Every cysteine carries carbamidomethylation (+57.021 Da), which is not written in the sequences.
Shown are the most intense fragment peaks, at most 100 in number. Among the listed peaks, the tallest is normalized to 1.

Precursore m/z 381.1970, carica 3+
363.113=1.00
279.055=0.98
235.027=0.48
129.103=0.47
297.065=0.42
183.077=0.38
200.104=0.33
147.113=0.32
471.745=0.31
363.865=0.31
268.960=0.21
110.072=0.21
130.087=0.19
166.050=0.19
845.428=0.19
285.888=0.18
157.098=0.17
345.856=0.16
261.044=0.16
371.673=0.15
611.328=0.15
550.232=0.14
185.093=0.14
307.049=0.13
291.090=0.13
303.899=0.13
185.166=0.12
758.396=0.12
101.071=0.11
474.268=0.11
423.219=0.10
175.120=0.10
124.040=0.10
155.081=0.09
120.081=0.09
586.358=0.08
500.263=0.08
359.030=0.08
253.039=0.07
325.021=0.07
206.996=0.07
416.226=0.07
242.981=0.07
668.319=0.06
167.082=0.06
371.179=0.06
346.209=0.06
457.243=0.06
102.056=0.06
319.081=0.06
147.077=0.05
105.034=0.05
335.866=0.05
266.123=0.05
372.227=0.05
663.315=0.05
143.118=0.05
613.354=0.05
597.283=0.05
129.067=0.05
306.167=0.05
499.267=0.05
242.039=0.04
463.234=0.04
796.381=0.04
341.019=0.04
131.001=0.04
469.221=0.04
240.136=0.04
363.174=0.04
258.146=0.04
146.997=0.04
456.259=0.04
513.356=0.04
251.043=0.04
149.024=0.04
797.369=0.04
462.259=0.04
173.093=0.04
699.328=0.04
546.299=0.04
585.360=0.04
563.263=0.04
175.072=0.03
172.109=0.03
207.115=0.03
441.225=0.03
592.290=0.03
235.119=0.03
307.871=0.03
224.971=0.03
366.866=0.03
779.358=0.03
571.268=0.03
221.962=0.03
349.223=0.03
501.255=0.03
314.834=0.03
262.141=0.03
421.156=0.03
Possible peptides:
#1 AQPSFHQAQK | 99%
Calculated monoisotopic mass: 1140.5676 Da
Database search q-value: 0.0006
Species: Homo sapiens
Cleavage: one end was not made by the enzyme
Residues whose order the peaks leave open: A1-Q2, A8-Q9
Fragment annotation: imm. Q (101.071); imm. H (110.072); imm. F (120.081); y1-H2O (129.103); y1-NH3 (130.087); y1 (147.113); a2 (172.109); b2-NH3 (183.077); b2 (200.104); y2-NH3 (258.146); y5 2+ (306.167); y8 3+ (314.834); y3 (346.209); y7 2+ (423.219); y4-H2O (456.259); y4-NH3 (457.243); y8-NH3 2+ (463.234); int PSFH (469.221); y8 2+ (471.745); y4 (474.268); int PSFHQ (597.283); y5 (611.328); b6 (668.319); y6 (758.396); b7 (796.381); y7 (845.428)

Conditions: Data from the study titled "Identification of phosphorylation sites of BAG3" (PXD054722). The analysed material came from Homo sapiens. Recorded for this sample: strain: HEK293; material: cells; genotype: BAG3-FLAG + empty Myc vector; extract: anti-FLAG immunoprecipitate, BAG3 gel band, trypsin digest. The protease used was trypsin. Data were collected with HCD fragmentation on Q Exactive.